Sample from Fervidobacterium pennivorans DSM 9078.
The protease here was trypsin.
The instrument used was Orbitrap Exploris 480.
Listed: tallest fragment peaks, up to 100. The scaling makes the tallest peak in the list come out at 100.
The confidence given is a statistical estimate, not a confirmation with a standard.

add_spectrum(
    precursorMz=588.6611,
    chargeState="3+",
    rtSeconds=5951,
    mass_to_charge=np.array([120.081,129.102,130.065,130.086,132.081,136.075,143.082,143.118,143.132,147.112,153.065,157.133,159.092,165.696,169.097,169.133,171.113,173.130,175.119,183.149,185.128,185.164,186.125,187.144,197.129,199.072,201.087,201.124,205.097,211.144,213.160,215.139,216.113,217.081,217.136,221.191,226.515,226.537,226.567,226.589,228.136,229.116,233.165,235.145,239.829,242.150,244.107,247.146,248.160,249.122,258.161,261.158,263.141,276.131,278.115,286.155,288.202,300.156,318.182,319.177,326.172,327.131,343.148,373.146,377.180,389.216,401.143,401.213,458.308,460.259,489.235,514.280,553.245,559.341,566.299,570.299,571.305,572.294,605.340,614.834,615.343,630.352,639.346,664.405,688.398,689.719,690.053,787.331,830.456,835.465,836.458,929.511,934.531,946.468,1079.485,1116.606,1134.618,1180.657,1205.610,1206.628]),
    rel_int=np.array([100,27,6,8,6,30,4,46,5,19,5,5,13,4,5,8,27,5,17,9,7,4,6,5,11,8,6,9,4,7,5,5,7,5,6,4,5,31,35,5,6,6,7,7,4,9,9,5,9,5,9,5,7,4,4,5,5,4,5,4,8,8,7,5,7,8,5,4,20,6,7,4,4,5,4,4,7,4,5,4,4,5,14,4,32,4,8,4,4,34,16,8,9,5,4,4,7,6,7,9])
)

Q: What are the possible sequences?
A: AVAGFIAAEVFTEGLIR (prob. 0.99)

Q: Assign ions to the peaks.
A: immonium F = 120.08 | a2 = 143.12 | y7 = 835.47 | y6 = 688.40 | b2 = 171.11 | y4 = 458.31 | y1 = 175.12 | b3 = 242.15 | y8 = 934.53 | b10 = 929.51 | int. AGFI = 389.22 | y10 = 1134.62 | int. VAG = 228.14 | b7 = 630.35 | y2 = 288.20 | int. GFI = 318.18 | y10-H2O = 1116.61 | int. AEV = 300.16

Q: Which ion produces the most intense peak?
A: For m/z 120.081, the assignment is immonium F: the immonium ion of phenylalanine.

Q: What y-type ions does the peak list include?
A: y1, y2, y4, y6, y7, y8 and y10.

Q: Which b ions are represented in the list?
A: b2, b3, b7 and b10.

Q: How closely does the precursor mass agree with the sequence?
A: Theoretical m/z 588.6612; mass error -0.2 ppm.